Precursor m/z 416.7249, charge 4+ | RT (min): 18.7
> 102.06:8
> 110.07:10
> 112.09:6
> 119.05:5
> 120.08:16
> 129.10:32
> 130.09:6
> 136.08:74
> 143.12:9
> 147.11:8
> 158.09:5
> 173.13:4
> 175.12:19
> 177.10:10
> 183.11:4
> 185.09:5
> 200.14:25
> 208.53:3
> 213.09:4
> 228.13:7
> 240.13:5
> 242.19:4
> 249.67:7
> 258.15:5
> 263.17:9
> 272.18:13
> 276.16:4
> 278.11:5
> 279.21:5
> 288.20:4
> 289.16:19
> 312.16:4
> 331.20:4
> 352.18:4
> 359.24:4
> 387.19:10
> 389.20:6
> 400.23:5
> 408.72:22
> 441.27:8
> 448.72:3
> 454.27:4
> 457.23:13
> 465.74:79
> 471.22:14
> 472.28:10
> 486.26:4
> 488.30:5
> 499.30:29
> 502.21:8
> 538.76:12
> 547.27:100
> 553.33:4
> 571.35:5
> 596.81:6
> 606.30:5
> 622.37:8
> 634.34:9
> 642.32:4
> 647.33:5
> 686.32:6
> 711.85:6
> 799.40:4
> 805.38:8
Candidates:
- LKETVYNLREENR [0.99]
Mods: none; Calculated mass: 1662.8689 Da; Error: +0.9 ppm; Backbone bonds with an ion: 9 of 12; Source protein: Golgi integral membrane protein 4 (GOLIM4, O00461); Taxon: Homo sapiens; Measured neutral mass: 1662.870 Da
Peak identities: 102.06 -> immonium E, 112.09 -> immonium R-NH3, 136.08 -> immonium Y, 158.09 -> y1-NH3, 175.12 -> y1, 200.14 -> internal NL-CO, 228.13 -> internal NL, 240.13 -> internal KE-H2O, 242.19 -> b2, 258.15 -> internal KE, 278.11 -> internal YN, 289.16 -> y2, 352.18 -> y5(2+), 408.72 -> y6(2+), 454.27 -> b4-H2O, 457.23 -> y7-NH3(2+), 465.74 -> y7(2+), 472.28 -> b4, 538.76 -> y8-NH3(2+), 547.27 -> y8(2+), 553.33 -> b5-H2O, 571.35 -> b5, 596.81 -> y9(2+), 647.33 -> y10(2+), 686.32 -> y5-NH3, 711.85 -> y11(2+), 799.40 -> y6-NH3

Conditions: Sampled organism(s): Homo sapiens. Sample conditions: material: right atrium biopsy; clinical group: mitral valve regurgitation; fraction: 6. Peptides were generated by digestion with trypsin. Recorded with HCD fragmentation (instrument: Q Exactive).